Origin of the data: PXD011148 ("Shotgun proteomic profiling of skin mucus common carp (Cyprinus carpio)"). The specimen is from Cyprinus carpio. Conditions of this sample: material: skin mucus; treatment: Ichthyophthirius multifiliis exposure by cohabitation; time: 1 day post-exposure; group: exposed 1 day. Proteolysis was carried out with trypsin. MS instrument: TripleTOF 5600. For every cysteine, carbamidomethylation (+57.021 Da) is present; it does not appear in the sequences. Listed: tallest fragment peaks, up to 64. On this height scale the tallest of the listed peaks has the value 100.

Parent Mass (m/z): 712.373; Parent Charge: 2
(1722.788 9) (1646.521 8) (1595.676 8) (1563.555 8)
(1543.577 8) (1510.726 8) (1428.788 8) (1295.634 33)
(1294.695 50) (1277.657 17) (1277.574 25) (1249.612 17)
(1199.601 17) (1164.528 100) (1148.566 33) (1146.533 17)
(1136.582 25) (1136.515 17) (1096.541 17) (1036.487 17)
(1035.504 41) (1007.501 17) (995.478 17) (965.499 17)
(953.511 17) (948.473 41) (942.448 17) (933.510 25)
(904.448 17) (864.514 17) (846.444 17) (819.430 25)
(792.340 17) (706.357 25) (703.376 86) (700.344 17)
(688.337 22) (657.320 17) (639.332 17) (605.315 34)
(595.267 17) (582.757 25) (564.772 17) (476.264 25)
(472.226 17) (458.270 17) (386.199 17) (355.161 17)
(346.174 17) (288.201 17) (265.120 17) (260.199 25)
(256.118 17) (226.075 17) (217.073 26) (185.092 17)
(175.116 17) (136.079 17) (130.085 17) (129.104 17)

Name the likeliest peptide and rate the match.
EYREKIESELK, 99%

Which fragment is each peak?
130.085: y(1)-NH3, 260.199: y(2), 265.120: a(2), 476.264: y(4), 605.315: y(5), 639.332: b(10)²⁺, 688.337: b(5)-H2O, 703.376: precursor-H2O²⁺, 706.357: b(5), 819.430: b(6), 948.473: b(7), 1035.504: b(8), 1146.533: b(9)-H2O, 1277.657: b(10), 1294.695: y(10)

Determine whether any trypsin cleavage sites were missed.
Missed sites: 2, after R3 and K5.

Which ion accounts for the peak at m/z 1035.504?
For m/z 1035.504, the assignment is b(8): the first 8 residues (EYREKIES), charge 1+.

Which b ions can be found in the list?
b5, b6, b7, b8 and b10.